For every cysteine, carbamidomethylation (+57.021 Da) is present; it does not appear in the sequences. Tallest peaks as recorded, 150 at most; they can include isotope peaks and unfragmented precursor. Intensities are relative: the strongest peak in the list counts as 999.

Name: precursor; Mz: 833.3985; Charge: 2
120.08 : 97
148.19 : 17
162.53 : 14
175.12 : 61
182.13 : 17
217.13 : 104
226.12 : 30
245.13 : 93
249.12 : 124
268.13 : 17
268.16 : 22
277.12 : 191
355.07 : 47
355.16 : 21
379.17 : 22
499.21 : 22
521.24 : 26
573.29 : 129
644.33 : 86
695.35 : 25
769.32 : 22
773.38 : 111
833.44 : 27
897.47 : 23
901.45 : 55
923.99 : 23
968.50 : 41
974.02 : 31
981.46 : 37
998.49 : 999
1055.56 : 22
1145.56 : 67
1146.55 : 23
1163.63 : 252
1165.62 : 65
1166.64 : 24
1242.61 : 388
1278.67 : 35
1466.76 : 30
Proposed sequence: FEFPFPQEAPVSDR
ID confidence: very high, 99%
Lower-ranked matches: -
Mods: none | Molecular formula: C78H108N18O23 | Monoisotopic mass: 1664.7835 Da | Mass error: -0.6 ppm | Share of listed intensity explained: 77% | Backbone bonds with an ion: 9 of 13 | Observed mass: 1664.782 Da | Order taken from the database: F1-E2, P10-D13
Fragment assignments:
m/z 120.08: imm. F
m/z 175.12: y(1)
m/z 217.13: internal-FP-CO
m/z 226.12: internal-PQ
m/z 245.13: internal-FP
m/z 249.12: a(2)
m/z 277.12: b(2)
m/z 355.16: internal-PQE
m/z 521.24: b(4)
m/z 573.29: y(5)
m/z 644.33: y(6)
m/z 695.35: y(12)^2+
m/z 773.38: y(7)
m/z 901.45: y(8)
m/z 981.46: y(9)-NH3
m/z 998.49: y(9)
m/z 1145.56: y(10)
m/z 1242.61: y(11)

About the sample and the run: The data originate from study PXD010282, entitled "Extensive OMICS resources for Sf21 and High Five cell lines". The study's record names Spodoptera frugiperda and Trichoplusia ni. Conditions of this sample: strain: High Five; material: cells; extract: tryptic peptides, high pH reversed-phase prefractionated; method: MaxQuant Andromeda peak list, HCD FTMS. Protease for the digest: trypsin. Fragment m/z values are singly charged equivalents where a charge could be assigned, and as recorded otherwise.